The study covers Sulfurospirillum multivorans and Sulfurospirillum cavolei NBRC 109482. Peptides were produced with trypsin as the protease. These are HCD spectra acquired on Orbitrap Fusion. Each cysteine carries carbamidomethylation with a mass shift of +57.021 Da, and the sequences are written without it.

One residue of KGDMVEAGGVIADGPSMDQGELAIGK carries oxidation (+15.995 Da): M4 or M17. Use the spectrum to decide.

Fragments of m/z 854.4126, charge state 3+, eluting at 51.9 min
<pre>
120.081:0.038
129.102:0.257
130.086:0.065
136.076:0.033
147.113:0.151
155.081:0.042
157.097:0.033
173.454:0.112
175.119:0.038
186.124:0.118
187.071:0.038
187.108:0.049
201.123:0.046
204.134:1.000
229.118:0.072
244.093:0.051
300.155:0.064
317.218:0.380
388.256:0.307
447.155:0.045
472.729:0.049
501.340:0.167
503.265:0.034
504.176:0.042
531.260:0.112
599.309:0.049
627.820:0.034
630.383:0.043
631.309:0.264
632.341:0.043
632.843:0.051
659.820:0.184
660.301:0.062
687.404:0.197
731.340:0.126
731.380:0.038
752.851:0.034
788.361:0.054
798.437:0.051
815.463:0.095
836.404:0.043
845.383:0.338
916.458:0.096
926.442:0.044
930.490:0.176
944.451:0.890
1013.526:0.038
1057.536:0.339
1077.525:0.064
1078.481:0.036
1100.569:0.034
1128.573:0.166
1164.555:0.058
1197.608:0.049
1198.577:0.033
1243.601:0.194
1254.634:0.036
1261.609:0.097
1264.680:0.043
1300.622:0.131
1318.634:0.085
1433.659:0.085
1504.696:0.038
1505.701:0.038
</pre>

ion(s): y(12)++ at 631.309, b(9) at 845.383 and b(10) at 944.451 | fits: M17 | does not fit: M4. Localized to M17: KGDMVEAGGVIADGPSM(+15.99)DQGELAIGK.

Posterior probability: 0.99
Ions assigned: y(1)-H2O 129.102, y(1)-NH3 130.086, y(1) 147.113, internal GP 155.081, internal GV 157.097, b(2) 186.124, internal AD 187.071, y(2)-NH3 187.108, internal VE-CO 201.123, y(2) 204.134, internal VE 229.118, internal DQ 244.093, internal VEA 300.155, y(3) 317.218, y(4) 388.256, internal PSM(+15.99)D 447.155, b(10)++ 472.729, y(5) 501.340, a(5) 503.265, b(5) 531.260, y(12)-CH4SO++ 599.309, y(13)-CH4SO++ 627.820, y(6) 630.383, y(12)++ 631.309, y(13)++ 659.820, b(6) 660.301, y(7) 687.404, b(7) 731.340, y(15)++ 752.851, b(8) 788.361, y(8)-NH3 798.437, y(8) 815.463, b(9) 845.383, a(10) 916.458, b(10)-H2O 926.442, y(9) 930.490, b(10) 944.451, y(10)-CH4SO 1013.526, b(11) 1057.536, y(10) 1077.525, b(22)-H2O++ 1078.481, b(12) 1128.573, y(11) 1164.555, y(12)-CH4SO 1197.608, b(13) 1243.601, y(13)-CH4SO 1254.634, y(12) 1261.609, b(14) 1300.622, y(13) 1318.634, y(14) 1433.659, y(15) 1504.696, y(15) iso1 1505.701